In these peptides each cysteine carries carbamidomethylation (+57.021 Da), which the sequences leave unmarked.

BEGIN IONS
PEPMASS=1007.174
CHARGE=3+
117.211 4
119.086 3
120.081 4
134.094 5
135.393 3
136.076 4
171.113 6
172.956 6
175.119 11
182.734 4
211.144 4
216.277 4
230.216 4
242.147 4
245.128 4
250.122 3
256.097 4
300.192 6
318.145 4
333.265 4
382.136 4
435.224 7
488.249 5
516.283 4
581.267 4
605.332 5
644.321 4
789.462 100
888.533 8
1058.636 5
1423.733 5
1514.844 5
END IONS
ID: AVATYVPFMNYVAACESSGLVPSAFLVR (90%)
Modifications: only the fixed ones
Elemental formula: C138H211N33O39S2
Calculated mass: 3018.4983 Da
Cleavages seen: 7 of 27
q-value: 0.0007
Taxon: Trypanosoma brucei
Precursor neutral mass: 3018.500 Da
What each peak is:
m/z 789.462: y(7)
m/z 175.119: y(1)
m/z 888.533: y(8)
m/z 435.224: internal VATY
m/z 171.113: b(2)
m/z 1058.636: y(10)
m/z 605.332: b(6)
m/z 488.249: b(5)-H2O
m/z 242.147: b(3)
m/z 120.081: immonium F
m/z 136.076: immonium Y
m/z 245.128: internal PF
m/z 516.283: internal PSAFL

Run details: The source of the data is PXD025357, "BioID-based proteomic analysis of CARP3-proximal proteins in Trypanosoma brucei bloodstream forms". Sample from Trypanosoma brucei. Experimental condition: material: cells; time: bloodstream form. The proteins were cleaved with trypsin. The data come from Q Exactive. Fragments with a clear isotope pattern were recalculated as singly charged ions.